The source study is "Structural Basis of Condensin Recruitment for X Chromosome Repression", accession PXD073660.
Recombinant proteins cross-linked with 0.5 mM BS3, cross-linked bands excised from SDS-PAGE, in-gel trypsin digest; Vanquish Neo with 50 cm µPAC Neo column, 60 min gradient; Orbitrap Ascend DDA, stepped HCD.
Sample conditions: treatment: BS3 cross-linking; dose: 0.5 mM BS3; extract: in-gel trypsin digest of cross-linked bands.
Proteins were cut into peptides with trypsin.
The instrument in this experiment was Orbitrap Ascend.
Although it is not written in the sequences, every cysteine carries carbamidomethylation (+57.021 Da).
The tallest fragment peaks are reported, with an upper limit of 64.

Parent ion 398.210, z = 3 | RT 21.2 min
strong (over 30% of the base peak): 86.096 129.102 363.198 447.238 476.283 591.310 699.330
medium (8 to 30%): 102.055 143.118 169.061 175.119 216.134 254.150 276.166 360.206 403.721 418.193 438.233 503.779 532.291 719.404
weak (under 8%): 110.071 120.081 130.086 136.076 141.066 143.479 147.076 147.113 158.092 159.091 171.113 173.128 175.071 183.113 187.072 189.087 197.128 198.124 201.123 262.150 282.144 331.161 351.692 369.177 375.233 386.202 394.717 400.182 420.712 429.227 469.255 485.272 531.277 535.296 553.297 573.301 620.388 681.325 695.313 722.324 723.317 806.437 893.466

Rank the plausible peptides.
EGISSKDLSTR (0.99)

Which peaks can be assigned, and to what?
447.238  y8++
86.096  imm L/I
591.310  y5
363.198  y3
699.330  b7-H2O
476.283  y4
403.721  y7++
360.206  y6++
175.119  y1
143.118  int. GI-CO
438.233  y8-H2O++
276.166  y2
169.061  b2-H2O
719.404  y6
418.193  int. SSKD
102.055  a1
216.134  int. SK
532.291  y10++
503.779  y9++
282.144  b3-H2O
351.692  y6-NH3++
369.177  b4-H2O
201.123  int. IS
147.076  int. SS-CO
331.161  int. SKD
175.071  int. SS
173.128  int. IS-CO
893.466  y8
573.301  y5-H2O
171.113  int. GI
183.113  int. IS-H2O
187.072  b2
806.437  y7
394.717  y7-H2O++
158.092  y1-NH3
198.124  int. SK-H2O
189.087  int. ST